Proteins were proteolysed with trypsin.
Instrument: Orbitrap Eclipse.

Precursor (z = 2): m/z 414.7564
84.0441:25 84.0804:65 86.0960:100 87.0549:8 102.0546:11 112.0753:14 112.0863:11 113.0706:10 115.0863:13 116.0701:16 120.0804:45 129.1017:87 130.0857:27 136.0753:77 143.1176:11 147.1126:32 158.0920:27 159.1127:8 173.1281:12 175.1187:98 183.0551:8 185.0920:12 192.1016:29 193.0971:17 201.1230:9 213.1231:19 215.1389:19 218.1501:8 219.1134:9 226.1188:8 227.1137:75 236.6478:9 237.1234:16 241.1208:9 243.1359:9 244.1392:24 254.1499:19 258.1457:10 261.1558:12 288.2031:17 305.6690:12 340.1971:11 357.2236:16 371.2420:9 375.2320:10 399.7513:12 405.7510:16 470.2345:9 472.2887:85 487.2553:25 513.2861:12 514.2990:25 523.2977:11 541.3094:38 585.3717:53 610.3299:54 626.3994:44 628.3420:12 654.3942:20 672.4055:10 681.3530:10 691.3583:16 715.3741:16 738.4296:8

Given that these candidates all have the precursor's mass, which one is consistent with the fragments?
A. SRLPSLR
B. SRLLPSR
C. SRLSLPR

A, peptide SRLPSLR. Matched b and y ion counts: 11 for A, 8 for B and 8 for C.

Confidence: confident, 99%
Labelled peaks:
y1	175.1187
y2	288.2031
y3	375.2320
y4	472.2887
y4²⁺	236.6478
y5	585.3717
y6²⁺	371.2420
b2	244.1392
b3	357.2236
b5	541.3094
b6	654.3942
y1-NH3	158.0920
b2-NH3	227.1137
b3-NH3	340.1971
b5-H2O	523.2977
a6	626.3994
precursor-H2O²⁺	405.7510
Imm-L/I	86.0960
Imm-R-NH3	112.0863